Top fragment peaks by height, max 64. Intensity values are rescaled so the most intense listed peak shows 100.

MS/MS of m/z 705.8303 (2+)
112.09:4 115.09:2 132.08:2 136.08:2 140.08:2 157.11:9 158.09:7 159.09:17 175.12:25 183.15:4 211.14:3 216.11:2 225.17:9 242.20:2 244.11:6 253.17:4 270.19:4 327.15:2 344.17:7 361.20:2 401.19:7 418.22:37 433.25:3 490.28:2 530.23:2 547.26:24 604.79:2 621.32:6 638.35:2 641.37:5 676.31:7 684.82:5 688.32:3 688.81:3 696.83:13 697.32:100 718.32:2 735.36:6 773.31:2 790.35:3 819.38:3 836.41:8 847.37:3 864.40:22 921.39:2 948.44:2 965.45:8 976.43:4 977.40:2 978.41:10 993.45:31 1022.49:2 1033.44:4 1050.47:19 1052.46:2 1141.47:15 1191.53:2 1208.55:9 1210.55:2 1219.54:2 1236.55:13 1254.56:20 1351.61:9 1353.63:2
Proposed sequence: RLYGMNEEGWR
Confidence in the match: 99%
Formula: C61H91N19O18S
Calculated mass: 1409.6510 Da
Mass error: -3.5 ppm
Share of listed intensity explained: 87%
Protein match: Procathepsin L (CTSL, P07711)
Position in protein: 38-48
Taxon: Homo sapiens
Observed mass: 1409.646 Da
Order not fixed by the main ion series: none
What each peak is:
| m/z | ion |
|---|---|
| 112.09 | Imm-R-NH3 |
| 136.08 | Imm-Y |
| 157.11 | y1-H2O |
| 158.09 | y1-NH3 |
| 159.09 | Imm-W |
| 175.12 | y1 |
| 216.11 | internal GW-CO |
| 242.20 | a2 |
| 244.11 | internal GW |
| 253.17 | b2-NH3 |
| 270.19 | b2 |
| 344.17 | y2-NH3 |
| 361.20 | y2 |
| 401.19 | y3-NH3 |
| 418.22 | y3 |
| 433.25 | b3 |
| 490.28 | b4 |
| 530.23 | y4-NH3 |
| 547.26 | y4 |
| 621.32 | b5 |
| 676.31 | y5 |
| 696.83 | prec-H2O++ |
| 697.32 | prec-NH3++ |
| 735.36 | b6 |
| 773.31 | y6-NH3 |
| 790.35 | y6 |
| 836.41 | a7 |
| 847.37 | b7-NH3 |
| 864.40 | b7 |
| 921.39 | y7 |
| 965.45 | a8 |
| 976.43 | b8-NH3 |
| 978.41 | y8 |
| 993.45 | b8 |
| 1033.44 | b9-NH3 |
| 1050.47 | b9 |
| 1141.47 | y9 |
| 1208.55 | a10 |
| 1219.54 | b10-NH3 |
| 1236.55 | b10 |
| 1254.56 | y10 |

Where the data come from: The sample originates from Homo sapiens. Fragmented by HCD.